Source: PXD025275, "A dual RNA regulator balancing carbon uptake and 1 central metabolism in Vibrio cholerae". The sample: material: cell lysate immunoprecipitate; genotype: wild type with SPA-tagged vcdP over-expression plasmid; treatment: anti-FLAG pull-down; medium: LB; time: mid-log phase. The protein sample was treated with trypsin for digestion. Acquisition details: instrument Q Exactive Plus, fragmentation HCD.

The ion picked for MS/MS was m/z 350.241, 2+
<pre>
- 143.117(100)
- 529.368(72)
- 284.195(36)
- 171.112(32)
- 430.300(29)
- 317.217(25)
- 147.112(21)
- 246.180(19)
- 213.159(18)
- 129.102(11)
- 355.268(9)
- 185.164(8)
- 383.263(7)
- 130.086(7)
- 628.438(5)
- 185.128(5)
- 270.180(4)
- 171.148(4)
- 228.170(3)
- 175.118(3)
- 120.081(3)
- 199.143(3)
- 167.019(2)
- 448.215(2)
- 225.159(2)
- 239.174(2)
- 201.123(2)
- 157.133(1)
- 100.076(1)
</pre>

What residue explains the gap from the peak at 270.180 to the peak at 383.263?
Here the gap is 113.083, a match for leucine or isoleucine (L/I) with its residue mass of 113.084.

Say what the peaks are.
a2 at 143.117 | y5 at 529.368 | internal-VLA at 284.195 | b2 at 171.112 | y4 at 430.300 | y3 at 317.217 | y1 at 147.112 | y2 at 246.180 | internal-VL at 213.159 | y1-H2O at 129.102 | a4 at 355.268 | internal-VL-CO at 185.164 | b4 at 383.263 | y1-NH3 at 130.086 | y6 at 628.438 | internal-LA at 185.128 | b3 at 270.180 | internal-VV-CO at 171.148 | y2-H2O at 228.170 | internal-VV at 199.143 | internal-LA-CO at 157.133

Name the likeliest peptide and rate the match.
AVVLAVK
Confidence in the match: very strong, 99%